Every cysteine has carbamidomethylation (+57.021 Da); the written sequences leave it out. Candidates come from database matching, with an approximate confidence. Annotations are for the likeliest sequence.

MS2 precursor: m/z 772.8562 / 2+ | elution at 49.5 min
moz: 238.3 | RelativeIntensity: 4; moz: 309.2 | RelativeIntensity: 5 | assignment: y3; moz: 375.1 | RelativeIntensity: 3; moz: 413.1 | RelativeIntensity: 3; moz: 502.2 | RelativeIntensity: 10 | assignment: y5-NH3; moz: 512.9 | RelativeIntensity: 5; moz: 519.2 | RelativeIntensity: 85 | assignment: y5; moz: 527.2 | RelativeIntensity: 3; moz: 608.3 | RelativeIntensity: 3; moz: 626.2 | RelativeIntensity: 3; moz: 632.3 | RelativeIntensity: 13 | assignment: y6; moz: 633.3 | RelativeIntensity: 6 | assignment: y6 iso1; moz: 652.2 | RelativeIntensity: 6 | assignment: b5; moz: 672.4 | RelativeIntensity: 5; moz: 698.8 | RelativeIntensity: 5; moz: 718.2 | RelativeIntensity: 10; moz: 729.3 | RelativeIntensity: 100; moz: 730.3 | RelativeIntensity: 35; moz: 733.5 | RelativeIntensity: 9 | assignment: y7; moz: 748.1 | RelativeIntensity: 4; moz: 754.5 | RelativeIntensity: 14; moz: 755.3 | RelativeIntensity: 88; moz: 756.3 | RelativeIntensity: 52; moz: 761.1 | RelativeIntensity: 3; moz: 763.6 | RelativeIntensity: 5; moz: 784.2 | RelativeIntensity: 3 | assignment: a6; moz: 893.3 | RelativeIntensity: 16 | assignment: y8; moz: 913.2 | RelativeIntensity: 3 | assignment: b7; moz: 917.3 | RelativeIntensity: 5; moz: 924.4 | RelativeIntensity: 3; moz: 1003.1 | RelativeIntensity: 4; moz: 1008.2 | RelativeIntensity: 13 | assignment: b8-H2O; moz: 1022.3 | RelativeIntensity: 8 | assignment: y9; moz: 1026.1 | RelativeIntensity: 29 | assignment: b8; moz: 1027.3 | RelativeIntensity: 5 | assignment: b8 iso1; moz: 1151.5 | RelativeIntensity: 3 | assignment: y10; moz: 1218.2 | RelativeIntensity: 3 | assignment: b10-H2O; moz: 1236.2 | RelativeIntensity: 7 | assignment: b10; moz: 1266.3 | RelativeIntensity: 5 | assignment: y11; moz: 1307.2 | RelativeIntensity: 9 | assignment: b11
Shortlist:
1) YDDEECTLPIAGR(+6.02) | 99%
Modified residues: a heavy SILAC label on R13
Explained intensity: 40%
Backbone bonds with an ion: 9 of 12
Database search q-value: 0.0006
Source protein: Fibrillin-1 (Fbn1, Q61554)
Organism: Mus musculus
Measured neutral mass: 1543.698 Da

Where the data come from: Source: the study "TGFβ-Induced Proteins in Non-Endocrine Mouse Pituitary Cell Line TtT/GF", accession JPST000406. Sampled organism(s): Mus musculus. TtT/GF cells SILAC-labelled (light Arg/Lys vs 13C6 Arg/Lys); vehicle (light) mixed with TGFβ or SB431542 (heavy) samples; proteins fractionated into about 24 fractions; LC-MS/MS on LTQ Orbitrap. Conditions of this sample: strain: TtT/GF; material: cultured cells; silac mix: vehicle (light) and SB431542 TGFβ receptor I inhibitor (heavy); fraction: fraction 1. Digestion enzyme: trypsin. The instrument was LTQ Orbitrap. Fragment masses are of low resolution, good to about 0.5 m/z.